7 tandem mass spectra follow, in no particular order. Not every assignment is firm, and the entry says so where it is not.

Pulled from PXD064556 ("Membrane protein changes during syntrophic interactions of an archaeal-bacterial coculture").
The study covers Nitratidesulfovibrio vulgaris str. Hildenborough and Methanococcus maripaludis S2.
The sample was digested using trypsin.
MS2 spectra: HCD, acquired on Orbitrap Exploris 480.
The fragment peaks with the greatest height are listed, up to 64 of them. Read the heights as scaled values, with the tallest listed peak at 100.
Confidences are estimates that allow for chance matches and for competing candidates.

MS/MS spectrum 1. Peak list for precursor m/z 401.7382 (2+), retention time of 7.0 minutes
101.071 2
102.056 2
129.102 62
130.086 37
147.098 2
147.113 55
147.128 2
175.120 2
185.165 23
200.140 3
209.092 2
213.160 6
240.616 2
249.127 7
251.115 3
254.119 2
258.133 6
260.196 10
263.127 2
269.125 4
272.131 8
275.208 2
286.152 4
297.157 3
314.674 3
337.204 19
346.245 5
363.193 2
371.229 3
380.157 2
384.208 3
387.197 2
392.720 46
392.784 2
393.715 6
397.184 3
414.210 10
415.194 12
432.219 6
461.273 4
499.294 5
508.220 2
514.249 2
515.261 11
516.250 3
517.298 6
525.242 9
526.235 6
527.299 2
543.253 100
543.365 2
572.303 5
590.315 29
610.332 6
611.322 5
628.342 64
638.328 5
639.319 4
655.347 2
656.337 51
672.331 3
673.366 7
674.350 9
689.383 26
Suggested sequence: IVEDAKK
Chance of being right: 0.99
Cleavages seen: 6 of 6
Taxon: Methanococcus maripaludis
Order not fixed by the main ion series: none
Labelled peaks: Imm-E 102.06, y1-H2O 129.10, y1-NH3 130.09, y1 147.11, a2 185.17, b2 213.16, y2 275.21, y3 346.25, y4 461.27, y5-H2O 572.30, y5 590.32, y6 689.38

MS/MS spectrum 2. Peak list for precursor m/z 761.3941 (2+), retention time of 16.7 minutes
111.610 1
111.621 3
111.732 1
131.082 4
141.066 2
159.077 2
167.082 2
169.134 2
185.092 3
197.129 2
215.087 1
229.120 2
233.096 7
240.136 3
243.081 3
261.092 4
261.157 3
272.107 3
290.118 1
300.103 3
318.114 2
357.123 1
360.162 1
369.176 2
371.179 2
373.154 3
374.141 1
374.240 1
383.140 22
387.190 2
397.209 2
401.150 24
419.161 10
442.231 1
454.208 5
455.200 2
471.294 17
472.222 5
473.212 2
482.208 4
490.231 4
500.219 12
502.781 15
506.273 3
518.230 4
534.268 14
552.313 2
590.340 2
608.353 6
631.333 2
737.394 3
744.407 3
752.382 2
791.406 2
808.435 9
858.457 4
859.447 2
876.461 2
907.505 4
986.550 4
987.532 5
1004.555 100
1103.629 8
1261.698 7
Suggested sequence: EMGTVPVAEHPLNK
Chance of being right: 0.99
Cleavages seen: 11 of 13
Taxon: Methanococcus maripaludis
Order not fixed by the main ion series: E1-M2, N13-K14
Labelled peaks: internal GT-CO 131.08, internal GT-H2O 141.07, internal GT 159.08, internal VP-CO 169.13, internal VP 197.13, a2 233.10, b2-H2O 243.08, b2 261.09, y2 261.16, a3 290.12, b3-H2O 300.10, b3 318.11, y3 374.24, internal PVAE 397.21, b4-H2O 401.15, b4 419.16, y4 471.29, a5 490.23, b5-H2O 500.22, y9^2+ 502.78, b5 518.23, internal PVAEH 534.27, y10^2+ 552.31, y5 608.35, y6 737.39, parent-H2O^2+ 752.38, y7-NH3 791.41, y7 808.44, y8 907.51, y9-H2O 986.55, y9-NH3 987.53, y9 1004.56, y10 1103.63, y12 1261.70

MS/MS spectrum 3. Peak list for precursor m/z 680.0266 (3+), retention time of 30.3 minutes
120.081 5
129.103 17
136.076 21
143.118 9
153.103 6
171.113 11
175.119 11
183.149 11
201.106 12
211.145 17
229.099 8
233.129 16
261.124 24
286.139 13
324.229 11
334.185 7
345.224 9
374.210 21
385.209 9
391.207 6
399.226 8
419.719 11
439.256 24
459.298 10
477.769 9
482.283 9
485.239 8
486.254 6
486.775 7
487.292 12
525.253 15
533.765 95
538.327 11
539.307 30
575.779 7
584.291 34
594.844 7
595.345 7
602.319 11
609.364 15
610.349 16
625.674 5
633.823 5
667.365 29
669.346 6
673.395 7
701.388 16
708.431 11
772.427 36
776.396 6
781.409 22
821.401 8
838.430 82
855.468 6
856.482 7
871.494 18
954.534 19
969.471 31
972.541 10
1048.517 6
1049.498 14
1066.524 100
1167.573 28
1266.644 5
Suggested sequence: YPLIDVAVTPMGNGAGHAVR
Chance of being right: 0.80
Other candidates: PYLIDVAVTPMGNGAGHAVR 0.15
Labelled peaks under the best match: Imm-Y 136.08, internal VA-CO 143.12, internal VA 171.11, y1 175.12, internal PL-CO 183.15, internal PL 211.15, a2 233.13, b2 261.12, internal DVA 286.14, internal PLI 324.23, y7^2+ 334.19, y3 345.22, b3 374.21, internal DVAV 385.21, y8^2+ 391.21, internal IDVA 399.23, y9^2+ 419.72, internal PLID 439.26, a4 459.30, y4 482.28, y10^2+ 485.24, b4 487.29, y11-NH3^2+ 525.25, y11^2+ 533.77, internal PLIDV 538.33, y5 539.31, y12-NH3^2+ 575.78, y12^2+ 584.29, b5 602.32, internal PLIDVA 609.36, y6 610.35, y19^3+ 625.67, y13^2+ 633.82, y7 667.37, y14^2+ 669.35, a6 673.40, b6 701.39, b7 772.43, y16^2+ 776.40, y8 781.41, y9-NH3 821.40, y9 838.43, b8 871.49, b9-H2O 954.53, y10 969.47, b9 972.54, y11-NH3 1049.50, y11 1066.52, y12 1167.57, y13 1266.64

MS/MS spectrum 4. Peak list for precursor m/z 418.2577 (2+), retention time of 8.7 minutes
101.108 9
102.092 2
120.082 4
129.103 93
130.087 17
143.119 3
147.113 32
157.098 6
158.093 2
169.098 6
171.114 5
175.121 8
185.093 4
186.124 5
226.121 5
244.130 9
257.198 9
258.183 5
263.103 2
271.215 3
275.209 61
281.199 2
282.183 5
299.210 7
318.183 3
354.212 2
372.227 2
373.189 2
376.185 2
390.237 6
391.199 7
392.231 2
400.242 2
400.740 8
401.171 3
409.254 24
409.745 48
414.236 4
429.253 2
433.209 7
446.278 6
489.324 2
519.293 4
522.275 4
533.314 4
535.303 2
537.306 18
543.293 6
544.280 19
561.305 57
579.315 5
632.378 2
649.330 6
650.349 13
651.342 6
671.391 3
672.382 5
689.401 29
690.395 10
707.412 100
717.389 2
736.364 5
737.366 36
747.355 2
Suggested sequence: KGIFDKK
Chance of being right: 0.99
Cleavages seen: 6 of 6
Taxon: Methanococcus maripaludis
Order not fixed by the main ion series: none
Labelled peaks: a1 101.11, Imm-F 120.08, y1-H2O 129.10, y1-NH3 130.09, internal GI-CO 143.12, y1 147.11, b2-NH3 169.10, internal GI 171.11, b2 186.12, internal DK 244.13, y2-H2O 257.20, y2-NH3 258.18, internal FD 263.10, a3 271.22, y2 275.21, b3-H2O 281.20, b3-NH3 282.18, b3 299.21, internal GIF 318.18, y6^2+ 354.21, y3-H2O 372.23, y3 390.24, internal FDK 391.20, parent-H2O^2+ 409.25, parent-NH3^2+ 409.75, b4-NH3 429.25, internal GIFD 433.21, b4 446.28, y4-H2O 519.29, a5 533.31, y4 537.31, b5-H2O 543.29, b5-NH3 544.28, b5 561.31, y5-H2O 632.38, b6-H2O 671.39, b6 689.40, y6 707.41

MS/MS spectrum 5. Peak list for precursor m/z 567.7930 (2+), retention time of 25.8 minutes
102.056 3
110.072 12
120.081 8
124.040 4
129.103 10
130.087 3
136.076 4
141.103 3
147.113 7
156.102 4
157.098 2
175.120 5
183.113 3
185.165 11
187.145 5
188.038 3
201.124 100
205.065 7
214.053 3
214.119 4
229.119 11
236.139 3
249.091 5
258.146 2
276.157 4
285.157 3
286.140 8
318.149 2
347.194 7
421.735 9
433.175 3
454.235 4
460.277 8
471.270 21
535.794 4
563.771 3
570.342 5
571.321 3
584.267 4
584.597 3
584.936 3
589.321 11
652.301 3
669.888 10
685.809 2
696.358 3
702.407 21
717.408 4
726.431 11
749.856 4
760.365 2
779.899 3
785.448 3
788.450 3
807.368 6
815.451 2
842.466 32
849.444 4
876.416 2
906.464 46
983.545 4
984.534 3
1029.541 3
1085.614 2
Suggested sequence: DIGM(ox)LELAEK
Chance of being right: 0.99
Cleavages seen: 8 of 9
Taxon: Methanococcus maripaludis
Order not fixed by the main ion series: D1-I2
Labelled peaks: Imm-E 102.06, y1-H2O 129.10, y1-NH3 130.09, y1 147.11, a2 201.12, internal GM(ox) 205.07, b2 229.12, a3 258.15, y2 276.16, b3 286.14, internal IGM(ox) 318.15, y3 347.19, b4 433.18, y4 460.28, parent-CH4SO^2+ 535.79, y5 589.32, y6 702.41, y7-CH4SO 785.45, y8-CH4SO 842.47, y7 849.44, y8 906.46
Probable second peptide in the scan: TM(ox)LPRPTVAFVPQAR/3 at m/z 567.32, with y1 175.12, b2 249.09, y4 471.27, y5 570.34, y6 717.41, y7 788.45, y10 1085.61

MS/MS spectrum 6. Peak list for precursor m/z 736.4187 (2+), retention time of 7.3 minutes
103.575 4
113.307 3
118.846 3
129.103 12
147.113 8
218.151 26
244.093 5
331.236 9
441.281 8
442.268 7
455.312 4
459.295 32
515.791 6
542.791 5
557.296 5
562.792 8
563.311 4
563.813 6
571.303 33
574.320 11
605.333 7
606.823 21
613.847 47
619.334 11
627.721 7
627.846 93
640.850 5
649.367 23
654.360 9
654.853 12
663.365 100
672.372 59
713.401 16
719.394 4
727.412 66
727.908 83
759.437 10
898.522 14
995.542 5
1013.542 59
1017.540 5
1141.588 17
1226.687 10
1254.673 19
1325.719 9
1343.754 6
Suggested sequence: KGLREEGKDQIAK
Chance of being right: 0.99
Cleavages seen: 8 of 12
Taxon: Methanococcus maripaludis
Order not fixed by the main ion series: G2-R4, G7-K8
Labelled peaks: y1-H2O 129.10, y1 147.11, y2 218.15, internal DQ 244.09, y3 331.24, y4-H2O 441.28, y4-NH3 442.27, b4 455.31, y4 459.30, y5-NH3 557.30, b10-NH3^2+ 562.79, b10^2+ 571.30, y5 574.32, b11-NH3^2+ 619.33, b11^2+ 627.85, b12-H2O^2+ 654.36, b12-NH3^2+ 654.85, b12^2+ 663.37, y12^2+ 672.37, b6 713.40, parent-H2O^2+ 727.41, parent-NH3^2+ 727.91, y7 759.44, b8 898.52, b9-H2O 995.54, b9 1013.54, y9 1017.54, b10 1141.59, a11 1226.69, b11 1254.67, b12 1325.72, y12 1343.75

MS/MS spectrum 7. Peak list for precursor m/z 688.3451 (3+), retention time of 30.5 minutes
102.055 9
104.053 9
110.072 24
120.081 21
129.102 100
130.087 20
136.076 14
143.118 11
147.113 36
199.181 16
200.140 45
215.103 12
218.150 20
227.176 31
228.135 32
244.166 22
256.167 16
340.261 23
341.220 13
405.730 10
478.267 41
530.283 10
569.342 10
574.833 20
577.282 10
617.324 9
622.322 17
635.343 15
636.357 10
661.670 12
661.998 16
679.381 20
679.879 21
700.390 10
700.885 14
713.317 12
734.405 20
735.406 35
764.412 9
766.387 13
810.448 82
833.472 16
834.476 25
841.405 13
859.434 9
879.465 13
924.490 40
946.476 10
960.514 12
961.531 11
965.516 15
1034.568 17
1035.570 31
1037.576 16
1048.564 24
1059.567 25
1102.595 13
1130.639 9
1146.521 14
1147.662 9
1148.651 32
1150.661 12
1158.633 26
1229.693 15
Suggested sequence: M(ox)FRFDKEQMVIEFAGAK
Chance of being right: 0.99
Cleavages seen: 8 of 16
Taxon: Methanococcus maripaludis
Order not fixed by the main ion series: M1-D5, E7-Q8, E12-G15
Labelled peaks: Imm-E 102.06, Imm-M 104.05, Imm-F 120.08, y1-H2O 129.10, y1-NH3 130.09, y1 147.11, y2-H2O 200.14, y2 218.15, y6 622.32, b5 713.32, y7 735.41, y8 834.48, b6 841.41, y9 965.52